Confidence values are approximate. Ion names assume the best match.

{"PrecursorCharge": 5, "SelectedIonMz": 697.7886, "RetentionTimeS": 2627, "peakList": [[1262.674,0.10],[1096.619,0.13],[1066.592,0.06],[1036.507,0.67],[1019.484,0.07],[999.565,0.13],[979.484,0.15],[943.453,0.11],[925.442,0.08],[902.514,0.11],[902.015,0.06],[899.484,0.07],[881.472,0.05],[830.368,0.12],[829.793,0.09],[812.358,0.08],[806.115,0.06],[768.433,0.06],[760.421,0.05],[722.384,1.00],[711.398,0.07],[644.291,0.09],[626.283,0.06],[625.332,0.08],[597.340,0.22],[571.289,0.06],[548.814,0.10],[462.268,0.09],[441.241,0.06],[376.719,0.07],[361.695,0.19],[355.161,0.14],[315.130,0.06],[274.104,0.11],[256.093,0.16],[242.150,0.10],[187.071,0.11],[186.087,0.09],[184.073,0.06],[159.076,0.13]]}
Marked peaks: 902.514 = y8, 999.565 = y9 +P, 1096.619 = y10 +P, 548.814 = y10^2+, 597.340 = y11^2+ +P, 711.398 = y13^2+ +DL, 902.015 = y17^2+, 1066.592 = y20^2+ +ESL, 806.115 = y23^3+ +NGI, 829.793 = y24^3+ +A, 242.150 = b2 +LQ, 899.484 = b9, 881.472 = b9-H2O
Sequence: LQAAATLTEVANGIESLGVKPDLPPPPSKAPM(ox)KK
Reliability: 0.90
Next best: none close
Molecular formula: C155H262N40O48S
Calculated mass: 3483.9011 Da
Mass error: +1.6 ppm
Cleavages seen: 11 of 33
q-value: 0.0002
Taxon: Homo sapiens
Measured neutral mass: 3483.907 Da
Likely interfering peptide: DASVAEAWLLGQEPYLSSR [z=3] - 187.071 = b2, 274.104 = b3, 462.268 = y4, 625.332 = y5, 644.291 = b7, 722.384 = y6, 830.368 = b8, 943.453 = b9, 979.484 = y8, 1036.507 = y9, 1262.674 = y11

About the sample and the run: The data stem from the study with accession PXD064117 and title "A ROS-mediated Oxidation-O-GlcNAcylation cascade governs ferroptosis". Organism: Homo sapiens. The study examines how ferroptosis-induced reactive oxygen species oxidise and activate O-GlcNAc transferase (OGT), which O-GlcNAcylates FOXK2 to drive SLC7A11 transcription and ferroptosis resistance in hepatocellular carcinoma. Immunoprecipitated FOXK2 and gel-purified OGT were digested and analysed by LC-MS/MS to map O-GlcNAcylation and oxidation sites. FOXK2 immunoprecipitates digested by S-Trap with trypsin/LysC; OGT gel bands in-gel trypsin digested, C8 ZipTip cleanup. nanoAcquity UPLC C18 nanoLC on Orbitrap Fusion Lumos; HCD-product-dependent EThcD for FOXK2, HCD for OGT. Recorded for this sample: material: gel band of OGT protein; extract: SDS-PAGE in-gel trypsin digest. Protein cleavage by trypsin. Peptides were fragmented with HCD and the spectra were recorded on Orbitrap Fusion Lumos.